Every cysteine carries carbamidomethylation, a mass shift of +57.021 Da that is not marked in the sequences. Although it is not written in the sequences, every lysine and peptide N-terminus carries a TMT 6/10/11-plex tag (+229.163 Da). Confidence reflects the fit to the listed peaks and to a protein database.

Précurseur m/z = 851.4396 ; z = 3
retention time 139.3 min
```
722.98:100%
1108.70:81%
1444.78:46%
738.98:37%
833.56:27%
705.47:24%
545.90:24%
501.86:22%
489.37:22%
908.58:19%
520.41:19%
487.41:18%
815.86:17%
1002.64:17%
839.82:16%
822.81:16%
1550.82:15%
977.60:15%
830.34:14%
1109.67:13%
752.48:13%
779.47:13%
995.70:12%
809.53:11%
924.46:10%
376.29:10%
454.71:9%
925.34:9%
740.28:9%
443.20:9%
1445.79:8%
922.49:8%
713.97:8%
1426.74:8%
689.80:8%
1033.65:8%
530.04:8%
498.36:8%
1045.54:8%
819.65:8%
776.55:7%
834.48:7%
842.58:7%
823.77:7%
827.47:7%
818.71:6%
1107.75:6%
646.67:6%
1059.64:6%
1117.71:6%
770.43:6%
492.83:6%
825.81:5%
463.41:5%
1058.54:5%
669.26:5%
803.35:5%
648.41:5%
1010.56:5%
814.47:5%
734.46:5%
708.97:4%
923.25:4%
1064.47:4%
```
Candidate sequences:
  AWPPAGVSLPDDDPEAGQGSK, 0.99
Chemical formula: C107[13C]8H176N26[15N]2O37 | Calculated monoisotopic mass: 2551.2960 Da | Explained intensity: 62% | Bond coverage: 13 of 20 | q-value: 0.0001 | Protein: Aryl hydrocarbon receptor nuclear translocator (ARNT, P27540) | Protein positions: 314-334 | Organism: Homo sapiens | Order not fixed by the main ion series: A1-W2, P3-A5, P10-D13, P14-E15
Peak identities: y1 = 376.29; y2 = 463.41; y3 = 520.41; y4 = 648.41; y5 = 705.47; y6 = 776.55; y8 = 1002.64; y8++ = 501.86; y12 = 1444.78; y12++ = 722.98; y13++ = 779.47; y14++ = 822.81; y19++ = 1033.65; b2 = 487.41; b5 = 752.48; b6 = 809.53; b7 = 908.58; b8 = 995.70; b9 = 1108.70; b13 = 1550.82; b16++ = 924.46; b19++ = 1045.54; y12-H2O = 1426.74; y12-H2O++ = 713.97; y13-H2O++ = 770.43; b5-H2O = 734.46; b8-H2O = 977.60; b9 isotope = 1109.67; y12 isotope = 1445.79

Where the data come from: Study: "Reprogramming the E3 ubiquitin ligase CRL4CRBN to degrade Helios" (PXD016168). The sample originates from Homo sapiens. Sample details: run type: fraction series; strain: Jurkat; material: cells; health: T-cell acute lymphoblastic leukemia cell line; time: 4 hours; tmt channels: vehicle (DMSO) x3, ALV1 1 µM, ALV2 1 µM; fraction: 11. The digesting enzyme was trypsin. Spectra were acquired by CID fragmentation; the instrument was Orbitrap Fusion Lumos. Fragments were measured at unit resolution, so match them within 0.5 m/z.